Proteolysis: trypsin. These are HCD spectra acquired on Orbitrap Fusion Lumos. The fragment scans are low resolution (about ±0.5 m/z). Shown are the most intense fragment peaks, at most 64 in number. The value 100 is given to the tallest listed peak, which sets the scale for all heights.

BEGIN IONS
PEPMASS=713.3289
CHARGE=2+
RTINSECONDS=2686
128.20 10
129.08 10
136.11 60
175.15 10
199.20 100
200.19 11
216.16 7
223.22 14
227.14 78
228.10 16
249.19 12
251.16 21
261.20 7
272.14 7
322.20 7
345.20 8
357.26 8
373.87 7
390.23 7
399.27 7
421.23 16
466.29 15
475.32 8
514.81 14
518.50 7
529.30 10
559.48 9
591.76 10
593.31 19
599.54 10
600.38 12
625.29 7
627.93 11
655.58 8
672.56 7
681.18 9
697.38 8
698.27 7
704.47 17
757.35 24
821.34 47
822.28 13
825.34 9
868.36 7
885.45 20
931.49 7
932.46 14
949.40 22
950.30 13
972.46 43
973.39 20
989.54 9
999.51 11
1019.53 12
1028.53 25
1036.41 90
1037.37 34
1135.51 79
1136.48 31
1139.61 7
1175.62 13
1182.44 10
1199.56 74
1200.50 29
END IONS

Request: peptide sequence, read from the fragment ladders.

The precursor, m/z 713.3289 with charge state 2+, has neutral mass 1424.643 Da.

Here is the y series, read from the C-terminus and starting from water plus a proton (19.018):
y1 175.15: +156.13 = R
y2 322.20: +147.05 = possibly F, or M(+15.99)
y3 421.23: +99.03 = V
y5 593.31: +172.08 = a gap that fits A + T, or D + G (order open)
y6 821.34: +228.03 = C(+125.05)
y7 949.40: +128.06 = K/Q
y8 1036.41: +87.01 = S
y9 1199.56: +163.15 = Y
Subtracting the last y ion from MH+: 226.09 = a gap that fits E + P, or L/I + L/I (order open)

b ions, from the N-terminus, starting at a proton (1.007):
b2 227.14: +226.13 = a gap that fits E + P, or L/I + L/I (order open)
b3 390.23: +163.09 = Y

So far the sequence reads (226.13 Da)YS(K/Q)C[+125.0477](172.08 Da)V(147.05 Da)R, with masses in place of the unread parts.

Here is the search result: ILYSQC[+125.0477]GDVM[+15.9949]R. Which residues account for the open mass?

226.13: IL, 226.168 by calculation
172.08: GD, 172.048 by calculation
147.05: M[+15.9949], 147.035 by calculation
The whole peptide comes to 1424.643 Da, against 1424.643 measured.

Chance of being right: 99%
Peak identities: {"199.20": "a2", "1036.41": "y8", "227.14": "b2", "1199.56": "y9", "136.11": "immonium Y", "821.34": "y6", "1037.37": "y8 isotope", "1200.50": "y9 isotope", "949.40": "y7", "593.31": "y5", "704.47": "prec-H2O++", "421.23": "y3", "932.46": "y7-NH3", "822.28": "y6 isotope", "950.30": "y7 isotope", "600.38": "y9++", "175.15": "y1", "1182.44": "y9-NH3", "475.32": "y7++", "322.20": "y2", "931.49": "y7-H2O", "390.23": "b3"}